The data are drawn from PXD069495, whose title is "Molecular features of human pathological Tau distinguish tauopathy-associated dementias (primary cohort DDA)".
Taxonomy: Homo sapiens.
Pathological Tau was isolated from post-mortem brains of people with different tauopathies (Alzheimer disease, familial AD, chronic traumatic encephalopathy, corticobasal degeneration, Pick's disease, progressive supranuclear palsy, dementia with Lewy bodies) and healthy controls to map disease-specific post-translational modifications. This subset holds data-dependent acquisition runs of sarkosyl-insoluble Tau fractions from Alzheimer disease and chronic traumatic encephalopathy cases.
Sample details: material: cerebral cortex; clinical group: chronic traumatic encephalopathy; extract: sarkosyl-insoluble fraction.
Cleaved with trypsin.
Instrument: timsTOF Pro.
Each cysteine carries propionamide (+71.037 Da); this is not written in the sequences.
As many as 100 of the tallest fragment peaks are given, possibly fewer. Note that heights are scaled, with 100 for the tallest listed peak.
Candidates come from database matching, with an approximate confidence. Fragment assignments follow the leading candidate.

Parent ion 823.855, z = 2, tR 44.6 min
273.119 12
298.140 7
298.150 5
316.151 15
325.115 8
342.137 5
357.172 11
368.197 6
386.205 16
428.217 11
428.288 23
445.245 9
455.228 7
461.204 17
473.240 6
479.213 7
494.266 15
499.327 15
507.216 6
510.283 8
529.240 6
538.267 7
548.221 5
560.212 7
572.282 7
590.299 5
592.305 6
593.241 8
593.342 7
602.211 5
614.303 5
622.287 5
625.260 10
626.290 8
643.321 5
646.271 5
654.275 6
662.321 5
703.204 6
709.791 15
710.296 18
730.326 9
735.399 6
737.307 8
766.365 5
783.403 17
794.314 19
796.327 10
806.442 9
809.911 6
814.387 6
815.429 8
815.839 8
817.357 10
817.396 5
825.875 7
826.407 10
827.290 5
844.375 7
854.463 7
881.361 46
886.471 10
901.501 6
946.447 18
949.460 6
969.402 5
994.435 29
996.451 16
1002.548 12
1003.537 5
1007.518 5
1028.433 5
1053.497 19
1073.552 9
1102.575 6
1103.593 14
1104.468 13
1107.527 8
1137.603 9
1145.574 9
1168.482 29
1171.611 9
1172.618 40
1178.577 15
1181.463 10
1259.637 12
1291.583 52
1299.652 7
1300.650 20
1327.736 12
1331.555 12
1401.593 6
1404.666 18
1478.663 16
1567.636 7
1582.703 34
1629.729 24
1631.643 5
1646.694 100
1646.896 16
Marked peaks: y5+ = 737.307; y6+ +G = 794.314; y7+ +S = 881.361; y8+ +L = 994.435; y9+ +C = 1168.482; y10+ +Y = 1331.555; y11++ +S = 709.791; b3+ +DLS = 316.151; b4+ +Y = 479.213; y6-CH4SO+ = 730.326; y7-CH4SO+ = 817.357; b3-H2O+ = 298.140; b4-H2O+ = 461.204; prec+ = 1646.694; y11++ isotope = 710.296
Top candidate: DLSYCLSGM[Oxidation]YDHR
Posterior probability: 99%
Elemental formula: C69H103N19O24S2 | Monoisotopic mass: 1645.6865 Da | Explained intensity: 28% | Bond coverage: 7 of 12 | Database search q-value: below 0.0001 | Precursor neutral mass: 1645.695 Da | Order not shown by the fragments: D1-L2, M9-R13